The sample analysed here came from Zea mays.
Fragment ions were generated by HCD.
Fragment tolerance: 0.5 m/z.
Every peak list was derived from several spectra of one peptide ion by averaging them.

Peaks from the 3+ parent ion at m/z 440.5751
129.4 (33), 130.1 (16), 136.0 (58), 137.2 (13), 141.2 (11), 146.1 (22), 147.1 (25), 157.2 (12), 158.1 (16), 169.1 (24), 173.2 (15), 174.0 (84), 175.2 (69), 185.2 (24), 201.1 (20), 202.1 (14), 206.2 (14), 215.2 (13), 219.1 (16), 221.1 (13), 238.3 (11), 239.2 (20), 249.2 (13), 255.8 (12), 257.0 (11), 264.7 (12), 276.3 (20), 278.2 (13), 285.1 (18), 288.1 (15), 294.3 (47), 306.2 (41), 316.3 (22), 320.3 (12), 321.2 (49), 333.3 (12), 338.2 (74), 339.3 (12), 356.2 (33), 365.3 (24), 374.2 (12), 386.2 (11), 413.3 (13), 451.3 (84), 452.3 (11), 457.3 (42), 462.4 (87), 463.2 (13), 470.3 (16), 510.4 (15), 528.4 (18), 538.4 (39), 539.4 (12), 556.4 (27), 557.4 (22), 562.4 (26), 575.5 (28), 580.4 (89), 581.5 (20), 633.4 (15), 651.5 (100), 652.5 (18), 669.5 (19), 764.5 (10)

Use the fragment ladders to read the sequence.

Neutral precursor mass: 1318.703 Da, from m/z 440.5751 at charge 3+.

Series: y; read from: C-terminus; start: water plus a proton (19.018):
y1 175.2: +156.2 = R
y2 338.2: +163.0 = Y
y3 451.3: +113.1 = L/I
y4 580.4: +129.1 = E
y5 651.5: +71.1 = A
y6 764.5: +113.0 = L/I
Final y -> MH+: 555.2 = a gap that this step does not resolve

b series | from N-terminus | start H+ (1.007):
b2 219.1: +218.1 = possibly A + F, or A + M(+15.99), or C + D, or M + S
b3 356.2: +137.1 = H
b4 457.3: +101.1 = T
b5 556.4: +99.1 = V
b6 669.5: +113.1 = L/I

Reading, N- to C-terminus: (218.1 Da)HTVLAELYR (unresolved stretches are given as masses). Leu and Ile weigh the same, so both are written L.

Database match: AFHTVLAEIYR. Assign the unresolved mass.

The gap of 218.1 is AF, calculated 218.106.
Peptide mass: 1318.703 Da (calculated).

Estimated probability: 99%
Identified fragments: [(175.2, "y_1"), (338.2, "y_2"), (451.3, "y_3"), (580.4, "y_4"), (651.5, "y_5"), (764.5, "y_6"), (219.1, "b_2"), (356.2, "b_3"), (457.3, "b_4"), (556.4, "b_5"), (669.5, "b_6"), (157.2, "y_1-H2O"), (158.1, "y_1-NH3"), (562.4, "y_4-H2O"), (201.1, "b_2-H2O"), (136.0, "Y immonium"), (452.3, "y_3 isotope"), (581.5, "y_4 isotope"), (652.5, "y_5 isotope")]